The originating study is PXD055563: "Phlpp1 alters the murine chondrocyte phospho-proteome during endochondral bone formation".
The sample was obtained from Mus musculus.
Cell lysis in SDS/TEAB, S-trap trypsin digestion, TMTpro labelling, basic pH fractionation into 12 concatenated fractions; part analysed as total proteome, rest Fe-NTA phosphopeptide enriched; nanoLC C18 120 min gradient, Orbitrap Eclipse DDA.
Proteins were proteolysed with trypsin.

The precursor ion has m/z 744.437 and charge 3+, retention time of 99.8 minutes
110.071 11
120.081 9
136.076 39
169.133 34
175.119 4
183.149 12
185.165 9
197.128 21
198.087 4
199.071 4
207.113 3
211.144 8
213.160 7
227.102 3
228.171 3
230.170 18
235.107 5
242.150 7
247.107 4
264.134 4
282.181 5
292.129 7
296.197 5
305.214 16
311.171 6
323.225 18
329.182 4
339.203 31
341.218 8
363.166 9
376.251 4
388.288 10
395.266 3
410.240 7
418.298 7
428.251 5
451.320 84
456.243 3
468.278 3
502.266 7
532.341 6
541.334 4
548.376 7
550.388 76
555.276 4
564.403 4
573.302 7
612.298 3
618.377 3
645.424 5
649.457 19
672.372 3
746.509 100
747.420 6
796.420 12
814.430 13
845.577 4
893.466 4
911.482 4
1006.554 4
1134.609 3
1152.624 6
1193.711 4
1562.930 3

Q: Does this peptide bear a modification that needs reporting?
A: Yes, modified as follows: a TMTpro tag on K18.

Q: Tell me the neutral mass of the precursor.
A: Take the m/z, subtract 1.00728, multiply what remains by 3, and you get 2230.289 Da.

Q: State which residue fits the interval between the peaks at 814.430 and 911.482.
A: The gap equals 97.052 and corresponds to proline (P), which has a residue mass of 97.053.

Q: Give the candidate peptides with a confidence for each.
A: VLQSLGSEPIQYAVPVVK(+304.21) (very high, 99%)

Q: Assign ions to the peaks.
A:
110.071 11 none
120.081 9 none
136.076 39 imm Y
169.133 34 int VP-CO
175.119 4 none
183.149 12 int PI-CO
185.165 9 a2
197.128 21 int VP
198.087 4 none
199.071 4 none
207.113 3 int YA-CO
211.144 8 int PI
213.160 7 b2
227.102 3 int EP
228.171 3 none
230.170 18 none
235.107 5 int YA
242.150 7 int LQ
247.107 4 none
264.134 4 int QY-CO
282.181 5 none
292.129 7 int QY
296.197 5 int VPV
305.214 16 tag ion
311.171 6 int LQS-H2O
323.225 18 none
329.182 4 int LQS
339.203 31 int PIQ
341.218 8 b3
363.166 9 int QYA
376.251 4 none
388.288 10 none
395.266 3 int VPVV
410.240 7 b4-H2O
418.298 7 none
428.251 5 b4
451.320 84 y1
456.243 3 none
468.278 3 none
502.266 7 int PIQY
532.341 6 none
541.334 4 b5
548.376 7 none
550.388 76 y2
555.276 4 none
564.403 4 none
573.302 7 int PIQYA
612.298 3 none
618.377 3 none
645.424 5 none
649.457 19 y3
672.372 3 int PIQYAV
746.509 100 y4
747.420 6 none
796.420 12 b8-H2O
814.430 13 b8
845.577 4 y5
893.466 4 b9-H2O
911.482 4 b9
1006.554 4 b10-H2O
1134.609 3 b11-H2O
1152.624 6 b11
1193.711 4 none
1562.930 3 none

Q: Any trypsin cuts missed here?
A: It has none.

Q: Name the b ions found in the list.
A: b2, b3, b4, b5, b8, b9 and b11.

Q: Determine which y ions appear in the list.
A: y1, y2, y3, y4 and y5.

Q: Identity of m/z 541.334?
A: Assignment for m/z 541.334: b5, i.e. the first 5 residues (VLQSL), charge 1+.